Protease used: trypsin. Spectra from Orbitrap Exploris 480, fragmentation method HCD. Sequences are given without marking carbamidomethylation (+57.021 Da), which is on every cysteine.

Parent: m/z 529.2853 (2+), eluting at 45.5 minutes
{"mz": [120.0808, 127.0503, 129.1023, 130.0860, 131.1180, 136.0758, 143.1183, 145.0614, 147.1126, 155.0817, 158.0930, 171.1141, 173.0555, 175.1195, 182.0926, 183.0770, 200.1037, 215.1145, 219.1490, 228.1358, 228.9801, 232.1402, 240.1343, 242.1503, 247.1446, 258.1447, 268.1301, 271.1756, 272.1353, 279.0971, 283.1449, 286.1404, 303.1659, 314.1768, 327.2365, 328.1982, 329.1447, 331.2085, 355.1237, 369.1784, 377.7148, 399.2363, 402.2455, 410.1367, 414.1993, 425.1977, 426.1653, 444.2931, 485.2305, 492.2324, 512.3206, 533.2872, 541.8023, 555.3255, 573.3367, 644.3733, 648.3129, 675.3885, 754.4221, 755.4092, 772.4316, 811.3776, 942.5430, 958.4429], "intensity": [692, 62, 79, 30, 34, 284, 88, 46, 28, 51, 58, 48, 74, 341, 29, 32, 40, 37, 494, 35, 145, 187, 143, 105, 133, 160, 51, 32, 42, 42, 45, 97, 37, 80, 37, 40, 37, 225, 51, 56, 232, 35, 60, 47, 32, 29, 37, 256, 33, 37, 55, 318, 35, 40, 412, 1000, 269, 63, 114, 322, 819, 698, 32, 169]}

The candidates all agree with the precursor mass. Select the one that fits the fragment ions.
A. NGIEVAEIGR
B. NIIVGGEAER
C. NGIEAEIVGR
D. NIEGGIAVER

C

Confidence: 99%
Ion assignments: 158.0930: y(1)-NH3+, 175.1195: y(1)+, 215.1145: y(2)-NH3+, 232.1402: y(2)+, 268.1301: b(3)-NH3+, 331.2085: y(3)+, 414.1993: b(4)+, 444.2931: y(4)+, 485.2305: b(5)+, 555.3255: y(5)-H2O+, 573.3367: y(5)+, 644.3733: y(6)+, 755.4092: y(7)-H2O+
Likely also present: VFYDMINR [z=2] - 247.1446: b(2)+, 402.2455: y(3)+, 533.2872: y(4)+, 648.3129: y(5)+, 811.3776: y(6)+, 958.4429: y(7)+